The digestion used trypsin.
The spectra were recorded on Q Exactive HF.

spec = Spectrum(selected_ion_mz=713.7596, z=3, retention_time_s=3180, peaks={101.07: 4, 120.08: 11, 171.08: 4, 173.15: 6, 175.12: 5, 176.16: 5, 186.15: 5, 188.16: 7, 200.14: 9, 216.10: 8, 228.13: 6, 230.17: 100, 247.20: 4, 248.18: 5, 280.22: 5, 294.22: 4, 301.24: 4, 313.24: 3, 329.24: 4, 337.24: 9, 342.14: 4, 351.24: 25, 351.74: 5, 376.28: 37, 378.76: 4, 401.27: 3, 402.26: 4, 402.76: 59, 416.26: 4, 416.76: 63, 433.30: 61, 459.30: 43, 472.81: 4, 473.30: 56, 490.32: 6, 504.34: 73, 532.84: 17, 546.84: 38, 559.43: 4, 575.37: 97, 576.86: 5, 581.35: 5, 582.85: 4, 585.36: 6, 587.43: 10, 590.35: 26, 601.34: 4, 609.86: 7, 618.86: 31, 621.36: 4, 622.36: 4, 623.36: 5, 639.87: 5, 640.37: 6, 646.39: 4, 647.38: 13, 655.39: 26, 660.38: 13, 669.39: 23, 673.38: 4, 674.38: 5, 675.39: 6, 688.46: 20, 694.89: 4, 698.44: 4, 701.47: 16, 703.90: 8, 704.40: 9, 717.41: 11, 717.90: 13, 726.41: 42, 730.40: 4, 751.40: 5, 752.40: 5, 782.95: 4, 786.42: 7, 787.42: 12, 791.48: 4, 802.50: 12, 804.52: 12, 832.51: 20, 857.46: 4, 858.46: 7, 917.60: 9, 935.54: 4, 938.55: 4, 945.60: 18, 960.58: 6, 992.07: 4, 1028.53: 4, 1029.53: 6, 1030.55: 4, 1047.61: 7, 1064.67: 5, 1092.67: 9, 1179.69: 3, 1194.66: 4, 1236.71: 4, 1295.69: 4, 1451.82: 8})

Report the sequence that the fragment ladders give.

The precursor sits at m/z 713.7596 with charge 3+, so the neutral mass is 2138.257 Da.

Stepping through the y ions from the C-terminus, beginning from water plus a proton (19.018):
y1 376.28: +357.26 = K(+229.16)
y2 433.30: +57.02 = G
y3 504.34: +71.04 = A
y4 575.37: +71.03 = A
y5 688.46: +113.09 = L/I
y6 802.50: +114.04 = N
y ion 1047.61: +245.11 = residues left unassigned
y ion 1194.66: +147.05 = F
What remains between the final y ion and the whole peptide (MH+)? 944.60 = residues left unassigned

b ions: N-terminus first, starting mass one proton (1.007):
b1 587.43: +586.42 = K(+229.16) with the terminal +229.16
b2 701.47: +114.04 = N
b3 832.51: +131.04 = M
b4 945.60: +113.09 = L/I
b5 1092.67: +147.07 = F
b7 1236.71: +144.04 = a gap that fits G + S (order open)
b9 1451.82: +215.11 = a gap that fits N + T, or Q + S (order open)

Given the precursor mass, the b ion at 1236.71 and the y ion at 802.50 break bonds that are 101.06 apart: T

These steps get as far as [TMT6plex]-K[TMT6plex]NMLF[144.04]TNLAAGK[TMT6plex], leaving the gaps open. Leu and Ile weigh the same, so both are written L.

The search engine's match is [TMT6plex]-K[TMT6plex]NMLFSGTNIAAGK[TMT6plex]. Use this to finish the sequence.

SG accounts for the 144.04 gap (calc. 144.053).
The peptide's calculated mass is 2138.249 Da.

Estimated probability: 99%
Marked peaks: 376.28 (y1+), 433.30 (y2+), 504.34 (y3+), 575.37 (y4+), 688.46 (y5+), 802.50 (y6+), 1047.61 (y9+), 1194.66 (y10+), 587.43 (b1+), 294.22 (b1++), 701.47 (b2+), 351.24 (b2++), 832.51 (b3+), 416.76 (b3++), 945.60 (b4+), 473.30 (b4++), 1092.67 (b5+), 546.84 (b5++), 590.35 (b6++), 1236.71 (b7+), 618.86 (b7++), 669.39 (b8++), 1451.82 (b9+), 726.41 (b9++), 782.95 (b10++), 581.35 (b6-H2O++), 609.86 (b7-H2O++), 660.38 (b8-H2O++), 717.41 (b9-H2O++), 559.43 (a1+), 804.52 (a3+), 917.60 (a4+), 1064.67 (a5+), 200.14 (NI-CO internal), 216.10 (TN internal), 228.13 (NI internal), 120.08 (immonium F), 230.17 (cleaved tag), 717.90 (b9-H2O++ M+1)
Another precursor seems to contribute: [TMT6plex]-LEEAGGATSVQIEMNK[TMT6plex] (3+, m/z 712.39): 490.32 (y2+), 601.34 (b3+), 621.36 (y3+), 786.42 (b6+), 857.46 (b7+)